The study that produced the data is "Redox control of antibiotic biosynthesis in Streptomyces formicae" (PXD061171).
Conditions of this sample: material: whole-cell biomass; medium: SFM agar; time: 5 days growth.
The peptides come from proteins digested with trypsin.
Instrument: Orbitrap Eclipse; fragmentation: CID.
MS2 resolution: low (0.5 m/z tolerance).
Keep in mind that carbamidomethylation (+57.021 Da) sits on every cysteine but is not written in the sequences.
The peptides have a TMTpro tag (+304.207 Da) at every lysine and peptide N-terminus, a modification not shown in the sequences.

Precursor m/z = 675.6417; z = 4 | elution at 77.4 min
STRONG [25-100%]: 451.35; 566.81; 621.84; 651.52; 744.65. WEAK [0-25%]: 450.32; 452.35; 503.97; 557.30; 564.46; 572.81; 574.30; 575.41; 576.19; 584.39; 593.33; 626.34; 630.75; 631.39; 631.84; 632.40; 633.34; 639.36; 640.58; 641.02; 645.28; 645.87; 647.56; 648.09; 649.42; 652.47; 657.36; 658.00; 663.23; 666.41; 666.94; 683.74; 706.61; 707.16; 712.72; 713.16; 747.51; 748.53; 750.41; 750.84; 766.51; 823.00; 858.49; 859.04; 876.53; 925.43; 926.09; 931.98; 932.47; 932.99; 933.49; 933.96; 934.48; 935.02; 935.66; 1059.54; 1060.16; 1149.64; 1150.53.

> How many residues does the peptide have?
It contains 17 residues.

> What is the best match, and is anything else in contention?
KVAVSYGTETAFADSLK (prob. 99%)

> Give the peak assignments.
451.35: y1
452.35: y1 13C
564.46: y2
651.52: y3
652.47: y3 13C
748.53: y4-H2O
766.51: y4
823.00: b10²⁺
858.49: b11²⁺
1059.54: b15-H2O²⁺

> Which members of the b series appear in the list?
b10 and b11.

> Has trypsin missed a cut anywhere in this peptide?
The sequence shows 1: after K1.

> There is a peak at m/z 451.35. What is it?
The signal at m/z 451.35 is annotated y1: the last residue (K), charge 1+.